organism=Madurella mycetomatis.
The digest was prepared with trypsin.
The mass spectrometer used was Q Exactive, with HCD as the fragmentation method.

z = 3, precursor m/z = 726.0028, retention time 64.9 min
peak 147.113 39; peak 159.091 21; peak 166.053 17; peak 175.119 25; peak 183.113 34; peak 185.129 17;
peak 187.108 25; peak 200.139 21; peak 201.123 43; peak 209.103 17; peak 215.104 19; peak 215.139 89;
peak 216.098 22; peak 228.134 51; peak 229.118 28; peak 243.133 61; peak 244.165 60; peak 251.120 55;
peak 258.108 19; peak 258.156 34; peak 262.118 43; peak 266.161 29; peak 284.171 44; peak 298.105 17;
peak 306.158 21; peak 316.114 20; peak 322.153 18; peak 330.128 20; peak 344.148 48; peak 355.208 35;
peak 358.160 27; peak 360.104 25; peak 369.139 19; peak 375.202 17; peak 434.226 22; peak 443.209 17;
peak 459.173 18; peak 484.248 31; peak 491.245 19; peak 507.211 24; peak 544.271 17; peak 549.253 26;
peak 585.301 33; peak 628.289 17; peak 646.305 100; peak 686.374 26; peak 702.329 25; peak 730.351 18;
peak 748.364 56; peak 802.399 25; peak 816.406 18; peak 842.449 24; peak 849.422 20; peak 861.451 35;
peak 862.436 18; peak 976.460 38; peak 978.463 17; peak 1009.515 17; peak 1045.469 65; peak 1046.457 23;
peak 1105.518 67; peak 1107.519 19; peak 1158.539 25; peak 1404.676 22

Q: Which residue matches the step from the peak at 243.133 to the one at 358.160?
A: The residue mass of aspartate (D) is 115.027, which matches the gap of 115.027.

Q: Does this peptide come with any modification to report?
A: No.

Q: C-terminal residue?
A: K (lysine).

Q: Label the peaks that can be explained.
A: y1 at 147.113, a2 at 215.139, b2 at 243.133, int. ADA at 258.108, y2-H2O at 266.161, y2 at 284.171, int. EAD-H2O at 298.105, int. EAD at 316.114, int. DDV at 330.128, y3 at 355.208, b3 at 358.160, int. EDD at 360.104, int. EDDV at 459.173, y4 at 484.248, y5 at 585.301, y6-H2O at 730.351, y6 at 748.364, y7 at 861.451, y8 at 976.460, y9 at 1105.518, y12 at 1404.676

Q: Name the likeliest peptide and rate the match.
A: IEDDVEADALEDLYTEAHK
Certainty: secure, 99%

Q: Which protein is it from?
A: Large ribosomal subunit protein uL18 C-terminal eukaryotes domain-containing protein (MMYC01_200310, A0A175WE75), residues 230 to 248.